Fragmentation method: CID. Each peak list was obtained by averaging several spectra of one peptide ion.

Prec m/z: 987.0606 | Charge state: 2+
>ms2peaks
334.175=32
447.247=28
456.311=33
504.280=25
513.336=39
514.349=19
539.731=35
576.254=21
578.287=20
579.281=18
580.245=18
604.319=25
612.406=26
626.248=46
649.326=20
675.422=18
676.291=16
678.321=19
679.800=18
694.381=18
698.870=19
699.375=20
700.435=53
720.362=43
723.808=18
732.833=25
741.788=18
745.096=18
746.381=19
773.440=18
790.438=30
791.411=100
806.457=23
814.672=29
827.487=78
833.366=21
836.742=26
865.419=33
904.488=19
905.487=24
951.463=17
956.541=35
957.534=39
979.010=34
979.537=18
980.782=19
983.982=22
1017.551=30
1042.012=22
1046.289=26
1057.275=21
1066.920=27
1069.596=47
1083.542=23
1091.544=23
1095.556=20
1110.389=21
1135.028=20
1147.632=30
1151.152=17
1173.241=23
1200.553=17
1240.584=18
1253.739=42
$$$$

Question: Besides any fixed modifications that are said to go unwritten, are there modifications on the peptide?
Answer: No modifications to list.

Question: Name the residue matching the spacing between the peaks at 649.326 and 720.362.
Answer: The distance between the peaks is 71.036, which fits the residue mass of alanine (A), 71.037.

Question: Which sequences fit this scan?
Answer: YGLLMAAALLEGASVGPLVK, probability 0.99

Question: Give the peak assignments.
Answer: 791.41 (b8), 827.49 (y9), 1069.60 (y11), 720.36 (b7), 1253.74 (y13), 513.34 (y5), 957.53 (y10 13C), 956.54 (y10), 456.31 (y4), 334.18 (b3), 1017.55 (b10), 447.25 (b4), 612.41 (y6), 905.49 (y19++), 649.33 (b6), 578.29 (b5), 904.49 (b9), 514.35 (y5 13C)

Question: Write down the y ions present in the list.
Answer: y4, y5, y6, y9, y10, y11, y13 and y19.

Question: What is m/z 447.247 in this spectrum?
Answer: Ion b4 is the peak at m/z 447.247: the first 4 residues (YGLL), charge 1+.